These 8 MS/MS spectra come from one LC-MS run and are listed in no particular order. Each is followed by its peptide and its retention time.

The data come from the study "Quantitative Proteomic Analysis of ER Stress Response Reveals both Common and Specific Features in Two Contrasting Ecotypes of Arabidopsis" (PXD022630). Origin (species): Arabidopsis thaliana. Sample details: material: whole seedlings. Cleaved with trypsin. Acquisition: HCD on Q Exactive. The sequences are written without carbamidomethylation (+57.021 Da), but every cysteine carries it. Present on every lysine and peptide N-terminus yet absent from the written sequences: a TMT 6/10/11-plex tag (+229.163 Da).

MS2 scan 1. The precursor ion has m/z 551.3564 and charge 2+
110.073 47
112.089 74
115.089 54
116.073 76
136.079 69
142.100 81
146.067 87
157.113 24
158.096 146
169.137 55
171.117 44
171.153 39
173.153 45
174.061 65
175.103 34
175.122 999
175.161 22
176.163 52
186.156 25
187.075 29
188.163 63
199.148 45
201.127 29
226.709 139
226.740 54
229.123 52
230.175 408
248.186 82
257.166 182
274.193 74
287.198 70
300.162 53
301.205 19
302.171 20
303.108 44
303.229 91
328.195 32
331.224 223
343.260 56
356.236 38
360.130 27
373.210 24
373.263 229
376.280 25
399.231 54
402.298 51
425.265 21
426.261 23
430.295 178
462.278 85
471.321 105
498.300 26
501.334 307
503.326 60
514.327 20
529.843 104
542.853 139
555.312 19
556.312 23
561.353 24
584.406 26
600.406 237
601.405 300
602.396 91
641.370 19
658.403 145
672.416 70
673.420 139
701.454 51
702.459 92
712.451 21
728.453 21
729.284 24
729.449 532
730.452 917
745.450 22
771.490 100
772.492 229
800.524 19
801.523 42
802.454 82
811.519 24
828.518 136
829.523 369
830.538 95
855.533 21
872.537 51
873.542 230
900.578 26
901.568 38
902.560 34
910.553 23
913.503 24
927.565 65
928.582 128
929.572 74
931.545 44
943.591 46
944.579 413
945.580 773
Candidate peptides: {"TVAVEVVR": "firm, 99%"}
What each peak is: 112.09 -> R-17 immonium; 157.11 -> y(1)-18; 158.10 -> y(1)-17; 175.12 -> y(1); 230.18 -> intact tag; 257.17 -> y(2)-17; 274.19 -> y(2); 300.16 -> internal-AVE; 303.23 -> a(1); 328.20 -> y(6)-17^2; 331.22 -> b(1); 356.24 -> y(3)-17; 373.26 -> y(3); 399.23 -> internal-VAVE; 402.30 -> a(2); 430.30 -> b(2); 501.33 -> b(3); 600.41 -> b(4); 672.42 -> y(6); 701.45 -> a(5); 729.45 -> b(5); 771.49 -> y(7); 800.52 -> a(6); 828.52 -> b(6)
tR = 15.8 min

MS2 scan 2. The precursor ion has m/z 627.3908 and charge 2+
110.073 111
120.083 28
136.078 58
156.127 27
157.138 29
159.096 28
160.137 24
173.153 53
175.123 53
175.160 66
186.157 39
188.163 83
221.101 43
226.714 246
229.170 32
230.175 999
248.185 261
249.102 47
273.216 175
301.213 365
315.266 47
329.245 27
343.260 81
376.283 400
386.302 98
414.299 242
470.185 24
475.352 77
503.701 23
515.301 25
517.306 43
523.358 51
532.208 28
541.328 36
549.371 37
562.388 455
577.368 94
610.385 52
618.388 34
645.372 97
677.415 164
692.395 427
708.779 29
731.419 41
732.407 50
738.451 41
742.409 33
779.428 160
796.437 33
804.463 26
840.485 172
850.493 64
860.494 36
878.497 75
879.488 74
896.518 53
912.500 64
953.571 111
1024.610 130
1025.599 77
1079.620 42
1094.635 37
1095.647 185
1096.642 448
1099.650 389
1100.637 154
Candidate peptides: {"ALYDSVK": "firm, 99%"}
What each peak is: 136.08 -> Y immonium; 230.18 -> intact tag; 273.22 -> a(1); 301.21 -> b(1); 376.28 -> y(1); 386.30 -> a(2); 414.30 -> b(2); 475.35 -> y(2); 549.37 -> a(3); 562.39 -> y(3); 577.37 -> b(3); 618.39 -> precursor-18^2; 677.42 -> y(4); 692.40 -> b(4); 779.43 -> b(5); 840.49 -> y(5); 850.49 -> a(6); 860.49 -> b(6)-18; 878.50 -> b(6); 879.49 -> b(6) 13C; 953.57 -> y(6)
tR = 18.2 min

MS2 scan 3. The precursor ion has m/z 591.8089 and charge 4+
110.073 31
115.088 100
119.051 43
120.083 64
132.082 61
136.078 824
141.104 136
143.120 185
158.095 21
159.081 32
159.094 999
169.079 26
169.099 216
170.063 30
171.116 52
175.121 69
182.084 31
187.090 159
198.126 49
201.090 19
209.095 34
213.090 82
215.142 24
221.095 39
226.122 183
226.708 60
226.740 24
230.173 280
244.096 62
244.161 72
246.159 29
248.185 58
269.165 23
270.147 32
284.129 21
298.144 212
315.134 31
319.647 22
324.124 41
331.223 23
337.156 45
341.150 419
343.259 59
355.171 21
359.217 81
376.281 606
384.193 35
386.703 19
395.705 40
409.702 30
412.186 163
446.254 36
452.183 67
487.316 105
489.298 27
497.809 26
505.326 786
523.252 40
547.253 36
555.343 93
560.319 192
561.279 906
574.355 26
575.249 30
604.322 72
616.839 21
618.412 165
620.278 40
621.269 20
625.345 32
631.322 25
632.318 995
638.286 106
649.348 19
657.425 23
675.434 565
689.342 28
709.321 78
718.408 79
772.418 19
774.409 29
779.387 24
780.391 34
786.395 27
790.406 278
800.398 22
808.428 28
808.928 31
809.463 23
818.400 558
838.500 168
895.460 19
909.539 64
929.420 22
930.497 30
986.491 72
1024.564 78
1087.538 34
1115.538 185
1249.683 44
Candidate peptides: {"ESDAWPAEPQDAYGLEK": "firm, 99%"}
What each peak is: 136.08 -> Y immonium; 141.10 -> internal-PA-28; 143.12 -> internal-GL-28; 159.09 -> W immonium; 169.10 -> internal-PA; 171.12 -> internal-GL; 198.13 -> internal-PQ-28; 201.09 -> internal-AE; 221.10 -> internal-YG; 226.12 -> internal-PQ; 230.17 -> intact tag; 244.10 -> internal-QD; 244.16 -> y(2)-18^2; 298.14 -> internal-PAE; 315.13 -> internal-QDA; 331.22 -> a(1); 337.16 -> internal-EPQ-18; 341.15 -> internal-PQD; 355.17 -> internal-EPQ; 359.22 -> b(1); 376.28 -> y(1); 412.19 -> internal-PQDA; 446.25 -> b(2); 487.32 -> y(2)-18; 505.33 -> y(2); 523.25 -> internal-PAEPQ; 561.28 -> b(3); 575.25 -> internal-PQDAY; 604.32 -> a(4); 618.41 -> y(3); 625.35 -> y(9)^2; 632.32 -> b(4); 638.29 -> internal-PAEPQD; 657.43 -> y(4)-18; 675.43 -> y(4); 790.41 -> a(5); 818.40 -> b(5); 838.50 -> y(5); 909.54 -> y(6); 986.49 -> b(7); 1024.56 -> y(7); 1087.54 -> a(8); 1115.54 -> b(8); 1249.68 -> y(9)
tR = 29.3 min

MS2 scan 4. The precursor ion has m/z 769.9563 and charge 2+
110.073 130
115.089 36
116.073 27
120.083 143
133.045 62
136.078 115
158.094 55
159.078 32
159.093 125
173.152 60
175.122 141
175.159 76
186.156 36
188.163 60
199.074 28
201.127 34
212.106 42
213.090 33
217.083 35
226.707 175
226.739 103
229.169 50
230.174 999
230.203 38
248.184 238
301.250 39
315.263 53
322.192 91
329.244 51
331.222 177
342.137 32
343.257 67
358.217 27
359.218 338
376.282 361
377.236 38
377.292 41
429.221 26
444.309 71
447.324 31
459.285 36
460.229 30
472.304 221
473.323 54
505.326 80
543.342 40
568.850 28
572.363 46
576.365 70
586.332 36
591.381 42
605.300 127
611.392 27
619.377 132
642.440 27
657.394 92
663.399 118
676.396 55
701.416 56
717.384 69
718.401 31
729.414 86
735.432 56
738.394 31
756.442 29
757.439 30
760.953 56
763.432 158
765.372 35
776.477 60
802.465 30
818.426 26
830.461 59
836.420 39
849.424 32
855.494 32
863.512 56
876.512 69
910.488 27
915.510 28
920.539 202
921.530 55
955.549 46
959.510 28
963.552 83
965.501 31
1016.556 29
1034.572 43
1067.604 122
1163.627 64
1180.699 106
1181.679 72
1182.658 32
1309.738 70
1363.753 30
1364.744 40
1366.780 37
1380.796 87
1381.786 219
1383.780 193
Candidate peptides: {"ELFGSLSAEK": "firm, 99%"}
What each peak is: 120.08 -> F immonium; 230.17 -> intact tag; 331.22 -> a(1); 359.22 -> b(1); 376.28 -> y(1); 377.29 -> y(1) 13C; 444.31 -> a(2); 472.30 -> b(2); 505.33 -> y(2); 576.37 -> y(3); 591.38 -> a(3); 619.38 -> b(3); 663.40 -> y(4); 676.40 -> b(4); 735.43 -> a(5); 760.95 -> precursor-18^2; 763.43 -> b(5); 776.48 -> y(5); 863.51 -> y(6); 876.51 -> b(6); 920.54 -> y(7); 921.53 -> y(7) 13C; 963.55 -> b(7); 1067.60 -> y(8); 1163.63 -> b(9); 1180.70 -> y(9)
tR = 30.7 min

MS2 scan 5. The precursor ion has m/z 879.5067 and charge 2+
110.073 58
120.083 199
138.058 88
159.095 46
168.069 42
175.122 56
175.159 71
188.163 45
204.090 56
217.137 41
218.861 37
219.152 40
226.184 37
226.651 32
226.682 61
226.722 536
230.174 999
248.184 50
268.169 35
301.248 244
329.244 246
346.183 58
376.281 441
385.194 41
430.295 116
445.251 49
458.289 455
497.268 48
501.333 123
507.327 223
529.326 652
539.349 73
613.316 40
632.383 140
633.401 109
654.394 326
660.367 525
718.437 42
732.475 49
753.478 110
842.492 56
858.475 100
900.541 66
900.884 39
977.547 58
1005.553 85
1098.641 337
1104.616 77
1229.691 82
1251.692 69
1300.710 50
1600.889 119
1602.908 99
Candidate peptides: {"VEAMPTFVFMK": "firm, 99%"}
What each peak is: 120.08 -> F immonium; 230.17 -> intact tag; 301.25 -> a(1); 329.24 -> b(1); 346.18 -> internal-PTF; 376.28 -> y(1); 430.30 -> a(2); 445.25 -> internal-PTFV; 458.29 -> b(2); 501.33 -> a(3); 507.33 -> y(2); 529.33 -> b(3); 632.38 -> a(4); 654.39 -> y(3); 660.37 -> b(4); 753.48 -> y(4); 858.48 -> b(6); 900.54 -> y(5); 977.55 -> a(7); 1005.55 -> b(7); 1098.64 -> y(7); 1104.62 -> b(8); 1229.69 -> y(8); 1251.69 -> b(9); 1300.71 -> y(9)
tR = 46.3 min

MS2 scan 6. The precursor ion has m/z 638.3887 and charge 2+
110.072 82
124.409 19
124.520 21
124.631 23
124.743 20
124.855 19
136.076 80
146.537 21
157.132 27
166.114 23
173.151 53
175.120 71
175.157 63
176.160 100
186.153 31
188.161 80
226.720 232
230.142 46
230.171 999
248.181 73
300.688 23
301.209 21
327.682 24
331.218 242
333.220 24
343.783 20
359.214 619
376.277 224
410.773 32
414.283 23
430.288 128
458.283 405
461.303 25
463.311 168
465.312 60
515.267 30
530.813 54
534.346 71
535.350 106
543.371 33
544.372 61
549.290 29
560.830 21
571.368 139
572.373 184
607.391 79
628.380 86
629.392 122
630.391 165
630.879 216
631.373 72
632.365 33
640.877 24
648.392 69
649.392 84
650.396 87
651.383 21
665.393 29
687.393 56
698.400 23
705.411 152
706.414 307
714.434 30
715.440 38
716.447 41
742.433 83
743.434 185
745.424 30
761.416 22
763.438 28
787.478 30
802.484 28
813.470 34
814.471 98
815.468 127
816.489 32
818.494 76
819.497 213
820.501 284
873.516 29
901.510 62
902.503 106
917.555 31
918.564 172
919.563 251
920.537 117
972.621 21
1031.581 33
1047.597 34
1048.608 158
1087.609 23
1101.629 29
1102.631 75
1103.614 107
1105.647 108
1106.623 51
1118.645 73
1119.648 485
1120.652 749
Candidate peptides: {"EVLGNASK": "good, 90%"}
What each peak is: 230.17 -> intact tag; 331.22 -> a(1); 359.21 -> b(1); 376.28 -> y(1); 430.29 -> a(2); 458.28 -> b(2); 463.31 -> y(2); 534.35 -> y(3); 543.37 -> a(3); 571.37 -> b(3); 648.39 -> y(4); 705.41 -> y(5); 714.43 -> a(5); 742.43 -> b(5); 813.47 -> b(6); 818.49 -> y(6)
tR = 12.3 min

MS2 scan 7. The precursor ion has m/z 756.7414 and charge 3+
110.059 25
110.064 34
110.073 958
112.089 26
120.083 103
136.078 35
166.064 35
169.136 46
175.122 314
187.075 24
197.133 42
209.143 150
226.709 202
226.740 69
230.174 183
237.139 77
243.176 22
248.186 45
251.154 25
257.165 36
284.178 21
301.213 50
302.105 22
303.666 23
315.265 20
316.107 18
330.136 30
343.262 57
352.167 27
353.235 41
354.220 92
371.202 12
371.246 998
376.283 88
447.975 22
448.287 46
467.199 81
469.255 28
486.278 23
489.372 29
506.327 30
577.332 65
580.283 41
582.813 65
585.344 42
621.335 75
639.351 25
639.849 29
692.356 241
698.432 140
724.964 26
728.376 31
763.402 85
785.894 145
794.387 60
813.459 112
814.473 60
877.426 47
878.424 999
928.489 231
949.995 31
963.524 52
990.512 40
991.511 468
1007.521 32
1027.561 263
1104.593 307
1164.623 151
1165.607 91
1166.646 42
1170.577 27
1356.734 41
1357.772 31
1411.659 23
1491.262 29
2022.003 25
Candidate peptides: {"AFEDADIIHVDDIVDPVR": "firm, 99%"}
What each peak is: 110.07 -> H immonium; 112.09 -> R-17 immonium; 120.08 -> F immonium; 169.14 -> internal-PV-28; 175.12 -> y(1); 187.08 -> internal-DA; 197.13 -> internal-PV; 209.14 -> internal-HV-28; 230.17 -> intact tag; 237.14 -> internal-HV; 251.15 -> internal-IH; 257.17 -> y(2)-17; 301.21 -> b(1); 302.11 -> internal-DAD; 330.14 -> internal-VDD; 352.17 -> internal-HVD; 353.24 -> y(3)-18; 354.22 -> y(3)-17; 371.25 -> y(3); 448.29 -> b(2); 467.20 -> internal-HVDD; 469.26 -> y(4)-17; 486.28 -> y(4); 577.33 -> b(3); 582.81 -> y(10)^2; 585.34 -> y(5); 621.34 -> b(9)^2; 639.35 -> y(11)^2; 639.85 -> y(11)^2 13C; 692.36 -> b(4); 698.43 -> y(6); 728.38 -> b(11)^2; 763.40 -> b(5); 785.89 -> b(12)^2; 813.46 -> y(7); 814.47 -> y(7) 13C; 878.42 -> b(6); 928.49 -> y(8); 963.52 -> a(7); 991.51 -> b(7); 1027.56 -> y(9); 1104.59 -> b(8); 1164.62 -> y(10)
tR = 38.5 min

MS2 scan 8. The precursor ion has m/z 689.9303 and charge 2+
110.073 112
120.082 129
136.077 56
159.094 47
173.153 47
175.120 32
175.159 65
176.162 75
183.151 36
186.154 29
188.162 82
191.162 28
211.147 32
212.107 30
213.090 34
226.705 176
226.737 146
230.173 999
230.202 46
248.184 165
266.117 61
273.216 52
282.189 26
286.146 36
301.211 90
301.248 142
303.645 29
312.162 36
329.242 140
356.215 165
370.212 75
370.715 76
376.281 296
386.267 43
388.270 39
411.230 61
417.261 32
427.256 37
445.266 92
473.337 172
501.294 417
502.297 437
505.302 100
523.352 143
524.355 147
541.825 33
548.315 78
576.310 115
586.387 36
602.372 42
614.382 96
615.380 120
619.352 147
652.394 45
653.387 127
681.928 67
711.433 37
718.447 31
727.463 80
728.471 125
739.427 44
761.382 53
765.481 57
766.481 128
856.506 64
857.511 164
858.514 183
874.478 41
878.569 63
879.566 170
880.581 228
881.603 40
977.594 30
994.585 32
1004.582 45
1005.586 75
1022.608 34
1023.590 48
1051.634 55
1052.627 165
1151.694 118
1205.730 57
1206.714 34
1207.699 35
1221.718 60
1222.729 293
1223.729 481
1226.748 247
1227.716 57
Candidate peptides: {"VGDILEFK": "firm, 99%"}
What each peak is: 120.08 -> F immonium; 230.17 -> intact tag; 301.25 -> a(1); 329.24 -> b(1); 376.28 -> y(1); 386.27 -> b(2); 501.29 -> b(3); 523.35 -> y(2); 586.39 -> a(4); 614.38 -> b(4); 652.39 -> y(3); 727.46 -> b(5); 765.48 -> y(4); 856.51 -> b(6); 878.57 -> y(5)
tR = 37.4 min